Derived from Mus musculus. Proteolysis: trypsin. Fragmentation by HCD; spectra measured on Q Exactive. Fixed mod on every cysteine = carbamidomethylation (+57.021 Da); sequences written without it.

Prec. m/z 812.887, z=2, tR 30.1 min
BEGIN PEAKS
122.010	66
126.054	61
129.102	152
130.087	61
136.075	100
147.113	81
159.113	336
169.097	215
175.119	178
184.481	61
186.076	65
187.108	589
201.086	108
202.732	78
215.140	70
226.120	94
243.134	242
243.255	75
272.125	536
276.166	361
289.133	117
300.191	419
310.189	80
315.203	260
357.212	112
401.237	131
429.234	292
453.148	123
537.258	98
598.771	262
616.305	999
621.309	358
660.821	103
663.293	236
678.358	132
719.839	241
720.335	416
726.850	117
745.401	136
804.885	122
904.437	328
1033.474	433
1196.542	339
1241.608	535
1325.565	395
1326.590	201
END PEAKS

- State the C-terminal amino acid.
  Arginine, R.

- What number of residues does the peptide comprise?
  Number of residues: 13.

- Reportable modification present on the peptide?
  Nope.

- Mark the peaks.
  y1: 175.12
y2: 276.17
y5: 616.31
y7: 904.44
y8: 1033.47
y9: 1196.54
y9^2: 598.77
y10^2: 663.29
y11^2: 719.84
b2: 187.11
b3: 300.19
b4: 429.23
b2-H2O: 169.10
a2: 159.11
a4: 401.24
int IE-CO: 215.14
int IE: 243.13
int CK: 289.13
immonium Y: 136.08
y11^2 isotope: 720.34

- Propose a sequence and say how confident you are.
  {"SVIEYECKPNETR": "99%"}

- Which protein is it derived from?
  CB1 cannabinoid receptor-interacting protein 1 (Cnrip1, Q5M8N0), residues 141 to 153.